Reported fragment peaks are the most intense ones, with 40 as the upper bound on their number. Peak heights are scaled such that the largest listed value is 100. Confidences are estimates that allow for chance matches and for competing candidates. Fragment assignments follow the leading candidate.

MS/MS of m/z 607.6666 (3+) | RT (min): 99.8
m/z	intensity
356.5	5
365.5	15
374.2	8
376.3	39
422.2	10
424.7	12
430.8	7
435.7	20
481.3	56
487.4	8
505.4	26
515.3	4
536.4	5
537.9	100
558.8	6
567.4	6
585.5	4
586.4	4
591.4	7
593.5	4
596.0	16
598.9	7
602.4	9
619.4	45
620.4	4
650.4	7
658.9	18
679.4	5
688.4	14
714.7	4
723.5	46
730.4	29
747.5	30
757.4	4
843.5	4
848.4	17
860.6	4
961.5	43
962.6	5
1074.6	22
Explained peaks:
ion	m/z
y1 +K(tmt)	376.3
y2 +E	505.4
y3 +N	619.4
y4 +Q	747.5
y4++	374.2
y5 +L	860.6
y5++	430.8
y7++ +C(cam)L	567.4
b4	688.4
b5 +C(cam)	848.4
b5++	424.7
b6 +L	961.5
b6++	481.3
b7 +L	1074.6
b7++	537.9
b9++ +QN	658.9
b10++ +E	723.5
y4-NH3	730.4
y5-NH3	843.5
y5-NH3++ or y5-H2O++	422.2
y3 13C	620.4
b6 13C	962.6
First choice: (tmt)-EDTIC(cam)LLQNEK(tmt) (99%)
Mods: a TMT 6/10/11-plex tag on the N-terminus, carbamidomethylation on C5 and a TMT 6/10/11-plex tag on K11 | Molecular formula: C72[13C]8H135N17[15N]2O26S | Mass error: +1.3 ppm | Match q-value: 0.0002 | Protein: Golgin subfamily A member 3 (GOLGA3, Q08378) | Residues: 765-775

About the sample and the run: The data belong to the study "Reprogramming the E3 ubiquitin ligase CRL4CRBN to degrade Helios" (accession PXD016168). Taxonomy: Homo sapiens. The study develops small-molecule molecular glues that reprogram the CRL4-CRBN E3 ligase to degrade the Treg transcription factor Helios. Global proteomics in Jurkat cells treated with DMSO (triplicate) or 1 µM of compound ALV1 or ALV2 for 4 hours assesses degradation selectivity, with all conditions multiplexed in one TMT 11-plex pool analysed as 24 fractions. The sample: run type: fraction series; strain: Jurkat; material: cells; health: T-cell acute lymphoblastic leukemia cell line; time: 4 hours; tmt channels: vehicle (DMSO) x3, ALV1 1 µM, ALV2 1 µM; fraction: 9. Enzymatic digestion was performed using trypsin. For these measurements the instrument was Orbitrap Fusion Lumos and fragmentation was done by CID. The fragment scans are low resolution (about ±0.5 m/z).